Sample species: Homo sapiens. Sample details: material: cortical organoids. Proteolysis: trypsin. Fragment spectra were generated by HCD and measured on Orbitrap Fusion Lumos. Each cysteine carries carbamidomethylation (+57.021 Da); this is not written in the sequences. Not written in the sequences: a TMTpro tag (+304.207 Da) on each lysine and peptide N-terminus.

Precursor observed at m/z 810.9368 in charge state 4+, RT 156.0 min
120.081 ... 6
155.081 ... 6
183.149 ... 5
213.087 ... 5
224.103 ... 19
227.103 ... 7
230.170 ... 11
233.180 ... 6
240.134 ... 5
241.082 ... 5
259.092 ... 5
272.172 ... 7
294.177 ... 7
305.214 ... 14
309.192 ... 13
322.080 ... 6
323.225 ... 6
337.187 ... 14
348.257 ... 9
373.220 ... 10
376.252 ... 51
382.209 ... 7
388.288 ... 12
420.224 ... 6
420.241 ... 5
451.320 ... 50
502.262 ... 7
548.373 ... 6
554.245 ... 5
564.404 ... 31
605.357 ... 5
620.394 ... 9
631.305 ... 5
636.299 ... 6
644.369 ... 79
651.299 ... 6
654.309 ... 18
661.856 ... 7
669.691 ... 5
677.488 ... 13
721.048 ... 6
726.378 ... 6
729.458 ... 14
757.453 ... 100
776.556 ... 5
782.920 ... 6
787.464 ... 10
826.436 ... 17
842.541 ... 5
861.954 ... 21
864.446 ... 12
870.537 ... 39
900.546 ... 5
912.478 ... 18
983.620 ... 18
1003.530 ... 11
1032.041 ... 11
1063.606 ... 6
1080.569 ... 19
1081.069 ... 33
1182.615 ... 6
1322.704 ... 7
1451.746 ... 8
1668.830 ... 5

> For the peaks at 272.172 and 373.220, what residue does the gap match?
The gap amounts to 101.048; the matching residue is threonine (T) at residue mass 101.048.

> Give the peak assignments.
272.172 y2 +PR
373.220 y3 +T
502.262 y4 +E
631.305 y5 +E
1063.606 y6 +K
1322.704 y8 +CV
661.856 y8(2+)
1451.746 y9 +E
726.378 y9(2+)
782.920 y10(2+) +L
826.436 y11(2+) +S
861.954 y12(2+) +A
912.478 y13(2+) +T
376.252 b1 +A
644.369 b5
757.453 b6 +L
870.537 b7 +I
983.620 b8 +L
1003.530 y15-H3PO4(2+)
1032.041 y16-H3PO4(2+)
1080.569 y17-H3PO4(2+)
348.257 a1
729.458 a6
842.541 a7
155.081 int. PG
241.082 int. EE-H2O
259.092 int. EE
322.080 int. PGS[+79.9663]
382.209 int. PGGGL
305.214 tag ion
1081.069 y17-H3PO4(2+) M+1

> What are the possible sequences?
APGGGLILPGS[+79.9663]LTASLECVKEETPR
Probability correct: 0.95